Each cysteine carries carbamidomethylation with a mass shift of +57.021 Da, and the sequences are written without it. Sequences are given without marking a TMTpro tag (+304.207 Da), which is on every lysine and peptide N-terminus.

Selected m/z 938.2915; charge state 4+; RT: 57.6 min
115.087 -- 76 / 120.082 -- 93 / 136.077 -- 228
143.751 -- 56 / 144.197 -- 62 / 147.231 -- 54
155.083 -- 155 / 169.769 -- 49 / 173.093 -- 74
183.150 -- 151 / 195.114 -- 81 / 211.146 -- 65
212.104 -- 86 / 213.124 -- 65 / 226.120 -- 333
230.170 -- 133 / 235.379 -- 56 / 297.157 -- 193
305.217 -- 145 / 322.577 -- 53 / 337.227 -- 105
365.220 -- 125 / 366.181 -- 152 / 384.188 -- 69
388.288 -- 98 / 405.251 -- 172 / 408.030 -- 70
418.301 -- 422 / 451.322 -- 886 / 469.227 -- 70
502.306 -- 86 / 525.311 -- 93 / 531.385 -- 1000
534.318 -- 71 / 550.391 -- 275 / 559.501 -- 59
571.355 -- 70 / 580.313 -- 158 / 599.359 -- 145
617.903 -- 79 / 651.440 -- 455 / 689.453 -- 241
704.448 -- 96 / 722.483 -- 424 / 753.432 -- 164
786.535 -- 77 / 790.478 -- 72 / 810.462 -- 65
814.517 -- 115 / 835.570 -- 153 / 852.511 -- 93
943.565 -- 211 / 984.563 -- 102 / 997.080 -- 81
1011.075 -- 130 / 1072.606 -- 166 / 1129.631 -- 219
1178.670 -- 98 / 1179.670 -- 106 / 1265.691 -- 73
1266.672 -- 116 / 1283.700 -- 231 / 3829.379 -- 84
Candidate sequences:
- LLPWEEGPGPPPPPLPGPLSQPQASALATVK - high, 90%
Modified residues: only the fixed ones; Molecular formula: C163[13C]14H279N37[15N]4O47; Calculated mass: 3749.1053 Da; Precursor mass error: +8.4 ppm; Bond coverage: 12 of 30; Taxon: Mus musculus; Measured neutral mass: 3749.137 Da; Order taken from the database: P3-W4, P8-G9, P10-A26
Matched peaks: 451.322 y(1), 550.391 y(2), 651.440 y(3), 722.483 y(4), 835.570 y(5), 418.301 b(1), 531.385 b(2), 814.517 b(4), 943.565 b(5), 1072.606 b(6), 1129.631 b(7), 1283.700 b(9), 1265.691 b(9)-H2O, 155.083 int(GP), 173.093 int(AT), 183.150 int(LP-CO), 195.114 int(PP), 211.146 int(LP), 212.104 int(GPG), 226.120 int(QP), 297.157 int(PQA), 365.220 int(PLPG), 384.188 int(PQAS), 405.251 int(PPPL), 502.306 int(PPPPL), 580.313 int(PGPLSQ), 599.359 int(PPPPPL), 305.217 intact tag

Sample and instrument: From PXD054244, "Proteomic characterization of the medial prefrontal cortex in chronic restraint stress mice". Material from Mus musculus was analysed. Sample conditions: material: medial prefrontal cortex. The protein sample was treated with trypsin for digestion. Recorded on Orbitrap Fusion Lumos.